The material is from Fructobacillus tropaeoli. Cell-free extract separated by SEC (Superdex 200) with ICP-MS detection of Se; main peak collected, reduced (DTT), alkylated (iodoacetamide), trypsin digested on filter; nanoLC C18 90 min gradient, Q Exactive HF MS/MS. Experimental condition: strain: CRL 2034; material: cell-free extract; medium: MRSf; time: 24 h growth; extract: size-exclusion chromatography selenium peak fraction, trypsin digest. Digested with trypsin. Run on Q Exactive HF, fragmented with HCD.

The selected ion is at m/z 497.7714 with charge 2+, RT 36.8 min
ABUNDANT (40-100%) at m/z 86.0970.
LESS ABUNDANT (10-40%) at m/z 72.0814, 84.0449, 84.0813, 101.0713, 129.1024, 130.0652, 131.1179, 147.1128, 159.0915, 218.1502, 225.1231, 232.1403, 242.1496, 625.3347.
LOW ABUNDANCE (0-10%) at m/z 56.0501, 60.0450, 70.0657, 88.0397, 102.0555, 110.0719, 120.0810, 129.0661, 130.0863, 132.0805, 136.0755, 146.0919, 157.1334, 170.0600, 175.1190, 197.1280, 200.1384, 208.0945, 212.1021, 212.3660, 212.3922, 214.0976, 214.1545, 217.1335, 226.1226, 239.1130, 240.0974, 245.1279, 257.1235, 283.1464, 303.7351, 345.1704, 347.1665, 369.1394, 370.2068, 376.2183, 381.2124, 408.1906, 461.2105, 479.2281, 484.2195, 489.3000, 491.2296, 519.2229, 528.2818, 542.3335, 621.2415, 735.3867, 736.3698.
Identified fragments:
m/z 147.1128: y1 +K
m/z 218.1502: y2 +A
m/z 381.2124: y3 +Y
m/z 528.2818: y4 +F
m/z 625.3347: y5 +P
m/z 242.1496: b2 +LQ
m/z 370.2068: b3 +Q
m/z 129.1024: y1-H2O
m/z 130.0863: y1-NH3
m/z 200.1384: y2-H2O
m/z 736.3698: y6-NH3
m/z 225.1231: b2-NH3
m/z 214.1545: a2
m/z 217.1335: internal PF-CO
m/z 245.1279: internal PF
m/z 257.1235: internal QQ
m/z 408.1906: internal PFY
m/z 479.2281: internal PFYA
m/z 70.0657: imm P
m/z 84.0449: imm Q-NH3
m/z 84.0813: imm K-NH3
m/z 86.0970: imm L/I
m/z 101.0713: imm Q
m/z 120.0810: imm F
m/z 136.0755: imm Y
ID: LQQPFYAK
Confidence in the match: 99%
Mods: none
Error: -0.1 ppm
Cleavages seen: 6 of 7
Precursor neutral mass: 993.528 Da
Residues whose order the peaks leave open: L1-Q2